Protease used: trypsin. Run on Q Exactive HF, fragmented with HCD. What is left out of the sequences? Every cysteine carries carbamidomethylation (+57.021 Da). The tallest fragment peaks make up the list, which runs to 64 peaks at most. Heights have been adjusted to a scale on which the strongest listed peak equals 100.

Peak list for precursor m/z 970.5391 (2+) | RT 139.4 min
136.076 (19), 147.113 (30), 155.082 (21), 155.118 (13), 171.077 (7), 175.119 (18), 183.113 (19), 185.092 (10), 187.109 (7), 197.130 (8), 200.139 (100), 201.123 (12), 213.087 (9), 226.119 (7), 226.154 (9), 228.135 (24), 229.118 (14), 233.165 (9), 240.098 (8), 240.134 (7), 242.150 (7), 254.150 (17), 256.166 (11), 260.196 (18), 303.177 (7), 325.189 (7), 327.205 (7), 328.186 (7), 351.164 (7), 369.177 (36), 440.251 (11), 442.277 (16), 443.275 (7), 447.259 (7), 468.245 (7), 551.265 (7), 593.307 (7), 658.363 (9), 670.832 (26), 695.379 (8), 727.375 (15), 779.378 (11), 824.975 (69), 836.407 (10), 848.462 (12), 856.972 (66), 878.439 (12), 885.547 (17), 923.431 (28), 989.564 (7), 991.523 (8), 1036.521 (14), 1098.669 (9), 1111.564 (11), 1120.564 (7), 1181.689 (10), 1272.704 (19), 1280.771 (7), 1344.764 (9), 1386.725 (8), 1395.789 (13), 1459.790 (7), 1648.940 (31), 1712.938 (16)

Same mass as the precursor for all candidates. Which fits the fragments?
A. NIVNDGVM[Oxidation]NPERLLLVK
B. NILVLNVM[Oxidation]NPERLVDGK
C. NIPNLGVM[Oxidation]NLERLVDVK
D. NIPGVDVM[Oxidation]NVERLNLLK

D, that is, NIPGVDVM[Oxidation]NVERLNLLK. Matched ions (b and y): 5 for A, 4 for B, 5 for C and 13 for D.

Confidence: 99%
Assignments: 200.14 = a2, 824.98 = y15-CH4SO++, 856.97 = y15++, 369.18 = int. PGVD, 1648.94 = y15-CH4SO, 147.11 = y1, 670.83 = b12++, 228.14 = b2, 260.20 = y2, 885.55 = y7, 254.15 = int. PGV, 1712.94 = y15, 727.38 = b13++, 1395.79 = y12-CH4SO, 848.46 = y15-NH3++, 1098.67 = y9, 1344.76 = y11, 695.38 = b7, 991.52 = b10-CH4SO, 468.25 = int. PGVDV, 1120.56 = b11-CH4SO, 325.19 = b3, 1280.77 = y11-CH4SO, 1459.79 = y12